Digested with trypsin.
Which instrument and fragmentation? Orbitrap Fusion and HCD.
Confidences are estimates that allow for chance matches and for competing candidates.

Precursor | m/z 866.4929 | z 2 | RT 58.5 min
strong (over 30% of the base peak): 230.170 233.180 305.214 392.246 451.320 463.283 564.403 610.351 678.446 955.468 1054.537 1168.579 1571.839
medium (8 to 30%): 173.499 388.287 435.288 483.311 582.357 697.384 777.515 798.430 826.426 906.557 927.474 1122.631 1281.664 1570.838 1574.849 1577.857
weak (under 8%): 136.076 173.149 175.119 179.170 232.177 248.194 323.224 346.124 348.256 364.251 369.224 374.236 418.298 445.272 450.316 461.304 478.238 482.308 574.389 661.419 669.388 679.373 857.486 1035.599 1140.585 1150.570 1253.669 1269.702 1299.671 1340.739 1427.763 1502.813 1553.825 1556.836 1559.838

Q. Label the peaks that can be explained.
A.
* 305.214 = whole tag
* 346.124 = SEE internal
* 364.251 = a1
* 392.246 = b1
* 435.288 = a2
* 445.272 = b2-H2O
* 451.320 = y1
* 463.283 = b2
* 564.403 = y2
* 582.357 = a3
* 610.351 = b3
* 661.419 = y3-NH3
* 669.388 = a4
* 678.446 = y3
* 679.373 = b4-H2O
* 697.384 = b4
* 777.515 = y4
* 798.430 = a5
* 826.426 = b5
* 857.486 = p-H2O(2+)
* 906.557 = y5
* 927.474 = a6
* 955.468 = b6
* 1035.599 = y6
* 1054.537 = b7
* 1122.631 = y7
* 1140.585 = a8
* 1150.570 = b8-H2O
* 1168.579 = b8
* 1253.669 = a9
* 1269.702 = y8
* 1281.664 = b9
* 1340.739 = y9

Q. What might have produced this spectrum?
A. [TMTpro]-SAFSEEVNIK[TMTpro]
Chance of being right: 99%

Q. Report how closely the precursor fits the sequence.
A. Error in ppm: +0.7 (calculated m/z 866.4923).

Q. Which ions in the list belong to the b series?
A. b1, b2, b3, b4, b5, b6, b7, b8 and b9.

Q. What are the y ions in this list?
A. y1, y2, y3, y4, y5, y6, y7, y8 and y9.